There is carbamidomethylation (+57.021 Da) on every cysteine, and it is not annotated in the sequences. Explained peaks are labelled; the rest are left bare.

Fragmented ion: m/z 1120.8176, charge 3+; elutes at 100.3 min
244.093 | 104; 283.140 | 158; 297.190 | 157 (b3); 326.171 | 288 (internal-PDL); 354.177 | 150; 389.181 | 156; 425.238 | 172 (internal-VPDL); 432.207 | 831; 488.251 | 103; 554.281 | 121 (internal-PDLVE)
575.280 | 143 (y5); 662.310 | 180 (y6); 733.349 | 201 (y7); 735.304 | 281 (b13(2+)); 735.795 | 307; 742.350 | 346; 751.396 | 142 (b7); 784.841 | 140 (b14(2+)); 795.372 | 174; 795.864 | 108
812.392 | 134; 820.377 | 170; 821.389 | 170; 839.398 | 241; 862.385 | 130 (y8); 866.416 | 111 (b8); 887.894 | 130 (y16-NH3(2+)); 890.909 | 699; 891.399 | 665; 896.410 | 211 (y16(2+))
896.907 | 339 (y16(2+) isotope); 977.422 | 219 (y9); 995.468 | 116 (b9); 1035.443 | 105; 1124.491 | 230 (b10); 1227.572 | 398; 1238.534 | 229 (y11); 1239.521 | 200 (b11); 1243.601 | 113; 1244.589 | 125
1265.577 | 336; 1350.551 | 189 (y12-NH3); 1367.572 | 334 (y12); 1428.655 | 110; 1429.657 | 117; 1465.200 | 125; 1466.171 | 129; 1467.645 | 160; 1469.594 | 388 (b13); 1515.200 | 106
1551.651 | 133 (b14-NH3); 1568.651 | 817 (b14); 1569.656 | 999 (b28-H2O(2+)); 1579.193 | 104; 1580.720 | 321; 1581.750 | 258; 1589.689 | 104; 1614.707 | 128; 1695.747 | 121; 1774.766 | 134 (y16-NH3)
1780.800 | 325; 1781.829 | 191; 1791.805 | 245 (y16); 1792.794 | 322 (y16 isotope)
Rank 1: APKPEDIDEEDDDVPDLVENFDEASKNEAN picked at isotope +1
Match confidence: 50%
Could also be: APKPEDIDEEDDDVPDLVEN[+0.9840]FDEASKNEAN, 5%; none of these, 45%
A deamidated peptide is hard to tell from a heavier isotope of the unmodified one.

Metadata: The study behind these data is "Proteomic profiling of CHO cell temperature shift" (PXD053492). The sample material stems from Cricetulus griseus. Sample conditions: strain: CHO-K1 (monoclonal antibody producing); material: cells; medium: SFM-II; treatment: temperature shift to 31 °C. Digestion of the proteins employed trypsin. The measurements used Orbitrap Eclipse as the mass spectrometer and HCD for fragmentation.